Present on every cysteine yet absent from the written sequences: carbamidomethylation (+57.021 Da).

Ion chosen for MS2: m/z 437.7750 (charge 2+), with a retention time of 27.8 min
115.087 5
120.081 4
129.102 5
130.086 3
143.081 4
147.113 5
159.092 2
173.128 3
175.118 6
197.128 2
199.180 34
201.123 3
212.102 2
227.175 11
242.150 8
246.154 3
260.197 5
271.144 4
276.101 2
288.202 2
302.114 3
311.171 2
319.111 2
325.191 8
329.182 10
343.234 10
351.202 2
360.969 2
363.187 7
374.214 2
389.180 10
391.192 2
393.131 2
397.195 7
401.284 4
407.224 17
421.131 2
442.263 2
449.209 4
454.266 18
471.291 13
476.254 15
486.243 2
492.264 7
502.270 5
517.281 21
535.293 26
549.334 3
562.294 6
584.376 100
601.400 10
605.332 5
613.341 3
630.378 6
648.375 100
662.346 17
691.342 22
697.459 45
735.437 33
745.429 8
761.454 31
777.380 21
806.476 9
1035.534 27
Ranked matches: {"LLIQM(ox)LK": "65%", "IILQM(ox)IK": "35%"}
Fragment matches (first sequence):
y5 648.375
y5-CH4SO 584.376
y6-CH4SO 697.459
a2 199.180
y6 761.454
y4 535.293
y4-H2O 517.281
y4-CH4SO 471.291
b2 227.175
y3-CH4SO 343.234
y1 147.113
int(LIQM(ox)) 502.270
y2 260.197
y1-H2O 129.102
y1-NH3 130.086

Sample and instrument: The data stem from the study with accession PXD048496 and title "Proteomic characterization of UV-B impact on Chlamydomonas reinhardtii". The sample comes from Chlamydomonas reinhardtii. Recorded for this sample: material: cells, membrane-enriched pellet; treatment: UV-B; time: 16 h; medium: High Salt Medium. Proteins were proteolysed with trypsin. These spectra were measured on Q Exactive HF.